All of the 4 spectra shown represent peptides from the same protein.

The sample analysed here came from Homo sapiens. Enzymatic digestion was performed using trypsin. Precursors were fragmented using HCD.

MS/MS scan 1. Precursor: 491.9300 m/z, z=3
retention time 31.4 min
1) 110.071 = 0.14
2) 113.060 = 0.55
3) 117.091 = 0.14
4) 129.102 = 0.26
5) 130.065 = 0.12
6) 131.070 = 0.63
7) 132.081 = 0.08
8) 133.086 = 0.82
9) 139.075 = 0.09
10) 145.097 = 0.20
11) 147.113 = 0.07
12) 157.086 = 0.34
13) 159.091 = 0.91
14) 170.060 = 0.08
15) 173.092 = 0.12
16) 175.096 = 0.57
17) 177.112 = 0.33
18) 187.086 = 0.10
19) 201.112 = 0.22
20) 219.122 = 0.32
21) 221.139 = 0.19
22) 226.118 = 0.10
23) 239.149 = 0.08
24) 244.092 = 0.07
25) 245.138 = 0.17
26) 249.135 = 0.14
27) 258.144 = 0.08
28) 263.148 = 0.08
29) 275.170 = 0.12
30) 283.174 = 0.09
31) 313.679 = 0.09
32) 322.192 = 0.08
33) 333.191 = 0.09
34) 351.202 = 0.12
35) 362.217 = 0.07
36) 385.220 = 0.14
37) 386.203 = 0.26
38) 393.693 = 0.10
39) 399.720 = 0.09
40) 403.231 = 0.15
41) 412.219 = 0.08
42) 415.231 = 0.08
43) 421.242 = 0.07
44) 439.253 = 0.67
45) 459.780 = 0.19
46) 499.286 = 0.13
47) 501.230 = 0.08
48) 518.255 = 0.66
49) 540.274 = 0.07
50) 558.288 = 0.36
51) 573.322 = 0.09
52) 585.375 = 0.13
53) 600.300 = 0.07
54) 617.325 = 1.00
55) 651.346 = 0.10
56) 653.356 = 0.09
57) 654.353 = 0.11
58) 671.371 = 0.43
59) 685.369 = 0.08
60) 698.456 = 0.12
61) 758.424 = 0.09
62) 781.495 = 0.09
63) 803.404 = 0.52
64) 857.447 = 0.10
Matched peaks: 129.102 [y1-H2O]; 145.097 [a2]; 147.113 [y1]; 159.091 [imm. W]; 173.092 [b2]; 244.092 [int. DQ]; 258.144 [y2-NH3]; 275.170 [y2]; 283.174 [b3-H2O]; 385.220 [y3-H2O]; 386.203 [y3-NH3]; 393.693 [y6-NH3++]; 403.231 [y3]; 412.219 [b4-H2O]; 499.286 [int. KEQL]; 501.230 [y4-NH3]; 518.255 [y4]; 540.274 [b5-H2O]; 558.288 [b5]; 600.300 [b10++]; 617.325 [y5]; 651.346 [y10++]; 653.356 [b6-H2O]; 671.371 [b6]; 803.404 [y6]; 857.447 [b7]
Peptide matches:
- TAKEQLWVDQQK (almost certain)

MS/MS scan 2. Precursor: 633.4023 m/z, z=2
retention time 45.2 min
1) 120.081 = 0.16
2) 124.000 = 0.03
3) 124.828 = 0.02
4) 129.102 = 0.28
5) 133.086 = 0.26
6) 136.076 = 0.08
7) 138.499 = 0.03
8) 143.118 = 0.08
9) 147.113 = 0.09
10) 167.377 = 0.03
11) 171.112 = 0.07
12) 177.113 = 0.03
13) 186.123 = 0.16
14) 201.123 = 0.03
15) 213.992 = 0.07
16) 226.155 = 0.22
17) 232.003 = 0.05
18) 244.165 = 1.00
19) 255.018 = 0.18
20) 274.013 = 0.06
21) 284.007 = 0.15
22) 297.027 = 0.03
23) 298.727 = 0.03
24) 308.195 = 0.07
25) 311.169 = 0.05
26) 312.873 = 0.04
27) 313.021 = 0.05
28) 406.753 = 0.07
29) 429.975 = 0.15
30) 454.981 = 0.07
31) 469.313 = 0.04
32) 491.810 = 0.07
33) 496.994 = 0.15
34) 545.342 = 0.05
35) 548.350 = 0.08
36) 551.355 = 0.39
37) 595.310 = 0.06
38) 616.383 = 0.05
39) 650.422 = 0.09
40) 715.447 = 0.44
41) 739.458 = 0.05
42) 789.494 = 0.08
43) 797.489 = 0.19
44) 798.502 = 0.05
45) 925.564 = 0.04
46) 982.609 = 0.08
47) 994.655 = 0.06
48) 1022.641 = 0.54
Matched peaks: 120.081 [imm. F]; 129.102 [y1-H2O]; 143.118 [a2]; 147.113 [y1]; 171.112 [b2]; 186.123 [int. GK]; 226.155 [y2-H2O]; 244.165 [y2]; 308.195 [int. PPI]; 406.753 [b8++]; 469.313 [b5]; 491.810 [y9++]; 548.350 [y10++]; 551.355 [y5]; 616.383 [b6]; 650.422 [y6]; 715.447 [b7]; 797.489 [y7]; 982.609 [y9]; 1022.641 [b10]
Peptide matches:
- GILGKFVPPIPK (almost certain)

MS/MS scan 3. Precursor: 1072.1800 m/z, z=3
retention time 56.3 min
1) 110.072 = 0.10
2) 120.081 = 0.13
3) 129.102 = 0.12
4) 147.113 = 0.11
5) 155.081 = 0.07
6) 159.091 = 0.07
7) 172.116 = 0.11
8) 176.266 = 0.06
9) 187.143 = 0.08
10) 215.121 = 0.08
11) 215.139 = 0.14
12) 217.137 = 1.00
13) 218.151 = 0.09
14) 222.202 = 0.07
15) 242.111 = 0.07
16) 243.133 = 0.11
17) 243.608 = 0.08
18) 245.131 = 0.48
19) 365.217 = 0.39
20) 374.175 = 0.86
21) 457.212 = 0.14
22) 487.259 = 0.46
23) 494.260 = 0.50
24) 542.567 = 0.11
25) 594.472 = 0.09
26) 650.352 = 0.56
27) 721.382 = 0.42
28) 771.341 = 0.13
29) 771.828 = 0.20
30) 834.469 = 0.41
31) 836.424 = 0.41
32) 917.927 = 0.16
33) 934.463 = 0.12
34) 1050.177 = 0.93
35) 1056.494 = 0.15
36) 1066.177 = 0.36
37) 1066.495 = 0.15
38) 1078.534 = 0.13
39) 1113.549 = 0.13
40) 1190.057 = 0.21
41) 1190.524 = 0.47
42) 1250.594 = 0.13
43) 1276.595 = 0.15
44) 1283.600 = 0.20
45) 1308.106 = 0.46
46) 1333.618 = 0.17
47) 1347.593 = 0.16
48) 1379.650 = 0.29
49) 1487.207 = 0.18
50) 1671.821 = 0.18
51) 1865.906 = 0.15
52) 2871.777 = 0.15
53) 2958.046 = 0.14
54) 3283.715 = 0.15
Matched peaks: 110.072 [imm. H]; 120.081 [imm. F]; 129.102 [y1-H2O]; 147.113 [y1]; 155.081 [int. GP]; 159.091 [imm. W]; 215.139 [int. IE-CO]; 217.137 [a2]; 218.151 [y2]; 243.133 [int. IE]; 245.131 [b2]; 365.217 [y3]; 374.175 [b3]; 487.259 [b4]; 494.260 [y4]; 650.352 [y6]; 721.382 [y7]; 834.469 [y8]; 836.424 [y15++]; 1056.494 [y19++]; 1066.177 [parent-H2O+++]; 1066.495 [parent-NH3+++]; 1078.534 [y10]; 1308.106 [y23++]; 1671.821 [y15]; 1865.906 [y17]
Peptide matches:
- MIELIM[Oxidation]NEIMDHGPPVNWEDIAGVEFAK (highly likely)

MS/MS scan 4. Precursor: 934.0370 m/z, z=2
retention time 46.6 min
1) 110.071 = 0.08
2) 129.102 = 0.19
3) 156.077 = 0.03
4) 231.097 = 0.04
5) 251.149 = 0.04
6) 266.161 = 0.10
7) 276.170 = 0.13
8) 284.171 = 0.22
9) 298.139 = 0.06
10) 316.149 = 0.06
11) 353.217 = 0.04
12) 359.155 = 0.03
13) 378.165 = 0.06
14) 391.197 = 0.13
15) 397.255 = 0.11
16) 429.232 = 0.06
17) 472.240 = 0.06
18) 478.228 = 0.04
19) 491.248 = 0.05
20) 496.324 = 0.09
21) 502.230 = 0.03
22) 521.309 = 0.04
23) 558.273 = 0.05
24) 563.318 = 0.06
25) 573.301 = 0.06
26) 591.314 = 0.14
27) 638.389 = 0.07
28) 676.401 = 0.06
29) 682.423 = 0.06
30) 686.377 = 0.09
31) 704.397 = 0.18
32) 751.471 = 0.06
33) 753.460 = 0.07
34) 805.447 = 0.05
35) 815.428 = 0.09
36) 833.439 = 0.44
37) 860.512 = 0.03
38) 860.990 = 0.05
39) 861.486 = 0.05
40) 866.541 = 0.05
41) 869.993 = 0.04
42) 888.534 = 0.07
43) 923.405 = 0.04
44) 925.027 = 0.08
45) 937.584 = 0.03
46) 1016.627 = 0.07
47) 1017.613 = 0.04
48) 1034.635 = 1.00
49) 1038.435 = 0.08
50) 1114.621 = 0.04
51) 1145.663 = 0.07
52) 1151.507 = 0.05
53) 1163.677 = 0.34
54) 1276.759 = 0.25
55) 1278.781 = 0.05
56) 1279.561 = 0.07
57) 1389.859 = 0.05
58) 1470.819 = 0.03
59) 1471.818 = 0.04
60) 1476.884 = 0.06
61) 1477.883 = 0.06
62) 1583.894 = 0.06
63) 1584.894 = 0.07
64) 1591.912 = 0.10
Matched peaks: 110.071 [imm. H]; 129.102 [y1-H2O]; 251.149 [int. IH]; 266.161 [y2-H2O]; 276.170 [b2]; 284.171 [y2]; 298.139 [int. EPA]; 316.149 [int. DSL]; 353.217 [int. PALA]; 391.197 [b3]; 397.255 [y3]; 429.232 [int. DSLL]; 478.228 [b4]; 496.324 [y4]; 563.318 [a5]; 573.301 [b5-H2O]; 591.314 [b5]; 676.401 [a6]; 682.423 [y6]; 686.377 [b13++]; 704.397 [b6]; 753.460 [y7]; 805.447 [a7]; 815.428 [b7-H2O]; 833.439 [b7]; 860.512 [y16++]; 860.990 [b16++]; 861.486 [b16++ M+1]; 866.541 [y8]; 925.027 [parent-H2O++]; 937.584 [y9]; 1016.627 [y10-H2O]; 1017.613 [y10-NH3]; 1034.635 [y10]; 1114.621 [b10]; 1145.663 [y11-H2O]; 1163.677 [y11]; 1276.759 [y12]; 1389.859 [y13]; 1470.819 [b14]; 1471.818 [b14 M+1]; 1476.884 [y14]; 1477.883 [y14 M+1]; 1583.894 [b15]; 1584.894 [b15 M+1]; 1591.912 [y15]
Peptide matches:
- FKDSLLEPALASVVIHK (almost certain)
Apparently also in the isolation window: TEFLVQLDGATTSSEDR, 2+, precursor 934.95. Ions: 231.097 [b2]; 378.165 [b3]; 491.248 [b4]; 923.405 [y9]; 1038.435 [y10]

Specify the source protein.
Fidgetin-like protein 1 (FIGNL1, Q6PIW4).

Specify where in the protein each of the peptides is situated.
FKDSLLEPALASVVIHK (125-141), TAKEQLWVDQQK (297-308), GILGKFVPPIPK (335-346), MIELIMNEIMDHGPPVNWEDIAGVEFAK (383-410).

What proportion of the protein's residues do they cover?
They cover 69 of 674 residues (10%).